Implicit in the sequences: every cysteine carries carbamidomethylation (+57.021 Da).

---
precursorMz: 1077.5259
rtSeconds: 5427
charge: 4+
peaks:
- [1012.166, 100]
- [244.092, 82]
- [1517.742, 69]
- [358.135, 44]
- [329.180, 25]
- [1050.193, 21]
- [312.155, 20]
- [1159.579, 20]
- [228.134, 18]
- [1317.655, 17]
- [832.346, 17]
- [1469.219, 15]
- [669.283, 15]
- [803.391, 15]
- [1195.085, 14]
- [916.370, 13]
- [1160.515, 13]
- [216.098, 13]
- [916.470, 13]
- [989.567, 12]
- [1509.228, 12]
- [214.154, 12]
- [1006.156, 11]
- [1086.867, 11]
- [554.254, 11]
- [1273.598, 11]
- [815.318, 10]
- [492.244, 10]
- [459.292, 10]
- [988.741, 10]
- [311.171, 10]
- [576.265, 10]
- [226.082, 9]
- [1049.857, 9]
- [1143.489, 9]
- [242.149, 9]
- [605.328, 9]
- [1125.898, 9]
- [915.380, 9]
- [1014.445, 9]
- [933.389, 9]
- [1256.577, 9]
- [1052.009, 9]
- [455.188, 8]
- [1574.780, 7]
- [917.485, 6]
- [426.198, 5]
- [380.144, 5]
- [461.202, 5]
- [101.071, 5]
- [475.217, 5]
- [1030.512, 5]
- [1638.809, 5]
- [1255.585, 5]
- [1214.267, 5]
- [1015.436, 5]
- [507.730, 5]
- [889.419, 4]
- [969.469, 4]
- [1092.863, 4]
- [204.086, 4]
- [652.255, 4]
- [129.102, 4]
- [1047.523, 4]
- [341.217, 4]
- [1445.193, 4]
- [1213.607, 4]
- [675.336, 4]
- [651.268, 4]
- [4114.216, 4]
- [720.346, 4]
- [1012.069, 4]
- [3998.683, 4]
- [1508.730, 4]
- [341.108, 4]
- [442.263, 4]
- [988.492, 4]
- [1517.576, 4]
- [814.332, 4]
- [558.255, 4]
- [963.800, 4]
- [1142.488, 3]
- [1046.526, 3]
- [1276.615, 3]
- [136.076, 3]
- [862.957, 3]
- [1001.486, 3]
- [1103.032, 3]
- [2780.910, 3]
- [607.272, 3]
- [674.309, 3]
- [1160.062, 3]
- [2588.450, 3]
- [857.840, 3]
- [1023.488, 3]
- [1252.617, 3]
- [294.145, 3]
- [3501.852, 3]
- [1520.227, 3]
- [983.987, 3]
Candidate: NENPVDYTVQIPPSTTYAITPMKRPMEEDGEEKSPSKK
Estimated confidence: highly likely
Theoretical neutral mass: 4306.0774 Da
Mass error: -0.7 ppm
Matched intensity: 73%
Cleavages seen: 12 of 37
From protein: Interleukin enhancer-binding factor 3 (ILF3, Q12906)
Species: Homo sapiens
Measured neutral mass: 4306.074 Da
Ion assignments:
101.071 → immonium Q
129.102 → y1-H2O
136.076 → immonium Y
214.154 → internal QI-CO
216.098 → a2
226.082 → b2-H2O
228.134 → internal VQ
242.149 → internal QI
244.092 → b2
311.171 → internal NPV
312.155 → internal PVD
329.180 → internal TVQ
341.108 → b3-NH3
341.217 → internal VQI
358.135 → b3
380.144 → internal DYT
426.198 → internal NPVD
442.263 → y4-NH3
455.188 → b4
459.292 → y4
475.217 → internal PVDY
492.244 → internal YTVQ
554.254 → b5
576.265 → internal PVDYT
651.268 → b6-H2O
652.255 → b6-NH3
669.283 → b6
675.336 → internal PVDYTV
814.332 → b7-H2O
815.318 → b7-NH3
832.346 → b7
915.380 → b8-H2O
916.370 → b8-NH3
933.389 → b8
1012.166 → y27^3
1014.445 → b9-H2O
1015.436 → b9-NH3
1049.857 → y28^3
1050.193 → y28^3 13C
1052.009 → y18^2
1143.489 → b10-NH3
1160.515 → b10
1213.607 → y32^3
1255.585 → b11-H2O
1256.577 → b11-NH3
1273.598 → b11
1317.655 → y23-H2O^2
1469.219 → y26^2
1508.730 → y27-H2O^2
1509.228 → y27-NH3^2
1517.742 → y27^2

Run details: The biological source of the sample is Homo sapiens. Recorded for this sample: method: strong cation exchange fractionation; extract: strong cation exchange peptide fraction; fraction: SCX fraction 5. Proteins were proteolysed with trypsin. Fragmentation was done with HCD.